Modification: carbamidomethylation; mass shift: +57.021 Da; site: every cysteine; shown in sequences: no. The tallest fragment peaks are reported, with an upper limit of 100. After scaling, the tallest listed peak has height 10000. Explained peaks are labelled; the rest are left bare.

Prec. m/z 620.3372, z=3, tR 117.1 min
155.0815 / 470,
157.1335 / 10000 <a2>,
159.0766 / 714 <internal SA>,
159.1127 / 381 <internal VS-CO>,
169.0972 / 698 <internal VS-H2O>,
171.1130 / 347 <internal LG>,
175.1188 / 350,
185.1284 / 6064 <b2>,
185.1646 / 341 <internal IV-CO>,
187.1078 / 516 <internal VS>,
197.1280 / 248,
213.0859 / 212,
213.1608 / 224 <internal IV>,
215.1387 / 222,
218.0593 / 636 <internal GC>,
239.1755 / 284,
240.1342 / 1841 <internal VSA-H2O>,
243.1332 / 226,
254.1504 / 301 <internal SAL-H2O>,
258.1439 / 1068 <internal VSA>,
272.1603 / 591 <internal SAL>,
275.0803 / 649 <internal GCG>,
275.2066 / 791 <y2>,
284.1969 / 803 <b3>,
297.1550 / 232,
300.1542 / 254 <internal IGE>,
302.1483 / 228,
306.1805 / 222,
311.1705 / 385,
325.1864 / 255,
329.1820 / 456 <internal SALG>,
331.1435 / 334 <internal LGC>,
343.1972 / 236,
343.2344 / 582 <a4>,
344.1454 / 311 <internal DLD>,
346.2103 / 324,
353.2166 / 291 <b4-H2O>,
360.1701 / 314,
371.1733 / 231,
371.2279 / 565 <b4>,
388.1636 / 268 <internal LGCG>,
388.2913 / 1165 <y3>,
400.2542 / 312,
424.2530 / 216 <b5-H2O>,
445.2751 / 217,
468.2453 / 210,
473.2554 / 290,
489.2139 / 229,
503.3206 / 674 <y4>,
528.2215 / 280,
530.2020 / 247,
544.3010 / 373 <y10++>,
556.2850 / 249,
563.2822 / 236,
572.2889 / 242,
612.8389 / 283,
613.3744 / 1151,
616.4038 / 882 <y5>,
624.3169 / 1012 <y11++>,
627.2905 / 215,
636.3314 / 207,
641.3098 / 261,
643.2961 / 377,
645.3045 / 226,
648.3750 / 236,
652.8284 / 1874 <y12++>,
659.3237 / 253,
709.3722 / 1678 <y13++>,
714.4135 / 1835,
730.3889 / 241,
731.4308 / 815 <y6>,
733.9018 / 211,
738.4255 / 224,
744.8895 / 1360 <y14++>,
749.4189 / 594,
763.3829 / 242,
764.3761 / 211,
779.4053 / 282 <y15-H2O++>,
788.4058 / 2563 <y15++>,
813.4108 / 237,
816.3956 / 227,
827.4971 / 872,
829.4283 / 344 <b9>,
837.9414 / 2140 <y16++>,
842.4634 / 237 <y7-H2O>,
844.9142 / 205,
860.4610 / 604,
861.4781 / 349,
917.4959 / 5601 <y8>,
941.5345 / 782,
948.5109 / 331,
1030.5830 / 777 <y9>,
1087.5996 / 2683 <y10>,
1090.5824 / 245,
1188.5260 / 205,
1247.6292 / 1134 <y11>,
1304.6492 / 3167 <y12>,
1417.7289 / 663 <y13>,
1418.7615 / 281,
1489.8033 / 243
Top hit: AIVSALGCGIGEDLDLKK (confident, 99%)
Modified residues: only the fixed ones
Formula: C80H139N21O27S
Monoisotopic mass: 1857.9870 Da
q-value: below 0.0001
Protein: Type 2 topoisomerase subunit B (gyrB, O67137)
Taxon: Aquifex aeolicus
Neutral mass: 1857.990 Da
Order taken from the database: A1-I2, G11-E12

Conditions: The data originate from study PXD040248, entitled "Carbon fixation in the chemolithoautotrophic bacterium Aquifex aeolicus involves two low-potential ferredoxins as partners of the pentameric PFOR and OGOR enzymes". The sample derives from Aquifex aeolicus. Sample conditions: strain: VF5; material: cells; medium: SME mineral medium with H2/CO2 and thiosulfate; time: late exponential phase; extract: soluble fraction. Proteins were proteolysed with trypsin. Spectra from Q Exactive, fragmentation method HCD.